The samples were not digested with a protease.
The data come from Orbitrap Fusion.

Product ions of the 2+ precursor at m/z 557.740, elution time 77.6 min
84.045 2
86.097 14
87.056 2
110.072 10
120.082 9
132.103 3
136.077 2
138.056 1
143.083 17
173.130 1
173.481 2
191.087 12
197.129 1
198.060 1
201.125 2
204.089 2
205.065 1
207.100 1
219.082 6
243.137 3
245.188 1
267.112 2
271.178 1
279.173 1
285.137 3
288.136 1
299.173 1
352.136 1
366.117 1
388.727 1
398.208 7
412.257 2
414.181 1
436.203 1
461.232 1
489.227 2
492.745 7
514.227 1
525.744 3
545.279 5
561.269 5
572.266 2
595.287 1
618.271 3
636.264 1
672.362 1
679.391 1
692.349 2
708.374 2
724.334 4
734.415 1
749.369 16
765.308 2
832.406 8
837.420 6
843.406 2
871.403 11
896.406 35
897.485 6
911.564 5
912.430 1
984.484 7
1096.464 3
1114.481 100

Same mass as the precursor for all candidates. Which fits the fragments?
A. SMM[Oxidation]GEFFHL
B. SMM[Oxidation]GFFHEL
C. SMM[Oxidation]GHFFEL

B fits best. Matches among the b and y ions: 7 for A, 9 for B and 7 for C.

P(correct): 0.99
Fragment ions:
1114.481  parent
896.406  y_7
749.369  y_6
86.097  imm L/I
191.087  a_2
110.072  imm H
120.082  imm F
832.406  y_7-CH4SO
398.208  y_3
219.082  b_2
545.279  y_4
132.103  y_1
525.744  parent-CH4SO^2
243.137  y_2-H2O
692.349  y_5
84.045  imm E-H2O
489.227  internal-GFFH
352.136  internal-M[Oxidation]GF
514.227  y_8^2
366.117  b_3
414.181  internal-FHE